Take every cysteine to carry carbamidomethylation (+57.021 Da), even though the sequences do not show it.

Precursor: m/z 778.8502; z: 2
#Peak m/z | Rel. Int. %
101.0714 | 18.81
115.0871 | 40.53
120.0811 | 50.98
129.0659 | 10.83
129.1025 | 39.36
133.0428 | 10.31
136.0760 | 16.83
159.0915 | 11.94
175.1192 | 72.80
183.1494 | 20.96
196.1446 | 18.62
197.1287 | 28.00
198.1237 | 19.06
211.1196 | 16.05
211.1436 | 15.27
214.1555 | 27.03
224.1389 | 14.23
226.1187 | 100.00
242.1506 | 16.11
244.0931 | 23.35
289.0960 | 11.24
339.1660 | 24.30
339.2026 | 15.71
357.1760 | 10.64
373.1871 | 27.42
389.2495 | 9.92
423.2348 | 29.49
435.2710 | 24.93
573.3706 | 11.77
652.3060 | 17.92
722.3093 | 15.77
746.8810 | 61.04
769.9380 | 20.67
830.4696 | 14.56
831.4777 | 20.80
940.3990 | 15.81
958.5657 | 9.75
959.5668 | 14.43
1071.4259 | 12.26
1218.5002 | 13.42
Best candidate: IPQFMCQGGDFTR (prob. 99%)
Modifications: only the fixed ones
Calculated mass: 1555.6912 Da
Mass error: -3.4 ppm
Cleavages seen: 8 of 12
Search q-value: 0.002
Precursor neutral mass: 1555.686 Da
Termini: one end was not made by the enzyme
Order not shown by the fragments: C6-Q7, G8-D10, F11-T12
Fragment annotation:
mz,ion
175.1192,y1+
120.0811,imm(F)
423.2348,y3+
373.1871,int PQF
183.1494,a2+
101.0714,imm(Q)
652.3060,y6+
940.3990,y8+
722.3093,y12++
339.2026,b3+
211.1436,b2+
1218.5002,y10+
1071.4259,y9+
133.0428,imm(C(cam))

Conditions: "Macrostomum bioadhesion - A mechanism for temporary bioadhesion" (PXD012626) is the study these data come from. Sample origin: Macrostomum lignano. Sample details: strain: DV1. Digestion protease: trypsin. The instrument in this experiment was Q Exactive; ions were fragmented by HCD.